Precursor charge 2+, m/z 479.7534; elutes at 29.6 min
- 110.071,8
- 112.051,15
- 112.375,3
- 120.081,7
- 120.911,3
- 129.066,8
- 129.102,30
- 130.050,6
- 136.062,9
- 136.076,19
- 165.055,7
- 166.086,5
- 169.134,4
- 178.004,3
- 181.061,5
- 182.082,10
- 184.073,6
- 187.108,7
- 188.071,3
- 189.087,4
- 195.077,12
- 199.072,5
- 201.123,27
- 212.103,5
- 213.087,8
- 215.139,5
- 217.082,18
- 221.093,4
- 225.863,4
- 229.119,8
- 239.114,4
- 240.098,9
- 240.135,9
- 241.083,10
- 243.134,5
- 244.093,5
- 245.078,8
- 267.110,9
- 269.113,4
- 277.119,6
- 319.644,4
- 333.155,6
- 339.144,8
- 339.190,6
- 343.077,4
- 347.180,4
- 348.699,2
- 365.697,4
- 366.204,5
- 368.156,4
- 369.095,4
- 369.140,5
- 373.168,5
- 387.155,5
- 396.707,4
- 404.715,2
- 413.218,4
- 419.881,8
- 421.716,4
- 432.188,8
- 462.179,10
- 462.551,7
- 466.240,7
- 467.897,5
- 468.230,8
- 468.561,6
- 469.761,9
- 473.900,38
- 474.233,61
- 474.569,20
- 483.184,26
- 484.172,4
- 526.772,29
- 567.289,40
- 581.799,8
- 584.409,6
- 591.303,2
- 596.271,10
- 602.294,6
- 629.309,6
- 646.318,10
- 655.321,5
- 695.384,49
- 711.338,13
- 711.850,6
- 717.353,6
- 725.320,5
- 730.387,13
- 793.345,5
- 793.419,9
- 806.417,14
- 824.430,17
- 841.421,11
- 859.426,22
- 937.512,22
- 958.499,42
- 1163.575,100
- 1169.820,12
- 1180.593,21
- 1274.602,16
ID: VEKAVHEF
Estimated confidence: 0.90
Modifications: none; Calculated monoisotopic mass: 957.4920 Da; Bonds covered: 5 of 7; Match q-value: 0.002; Taxon: Homo sapiens; Order taken from the database: A4-V5, H6-E7
What each peak is: 110.071 [H immonium], 120.081 [F immonium], 166.086 [y1+], 201.123 [a2+], 229.119 [b2+], 277.119 [y2-H2O+], 365.697 [y6++], 432.188 [y3+], 602.294 [y5+], 730.387 [y6+], 793.419 [b7+], 841.421 [y7-H2O+], 859.426 [y7+], 958.499 [precursor+]
Looks chimeric with: QEQDLEKTRQY (3+), giving 182.082 [y1+], 466.240 [y3+], 567.289 [y4+], 695.384 [y5+], 824.430 [y6+], 937.512 [y7+], 1180.593 [y9+]

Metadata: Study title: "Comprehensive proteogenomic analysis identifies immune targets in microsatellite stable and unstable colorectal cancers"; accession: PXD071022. Source organism: Homo sapiens. Sample details: material: primary tumor tissue (large intestine); clinical group: colorectal adenocarcinoma; extract: HLA class I peptides (W6/32 immunoprecipitation). Undigested sample; no protease applied. Measured on Orbitrap Ascend.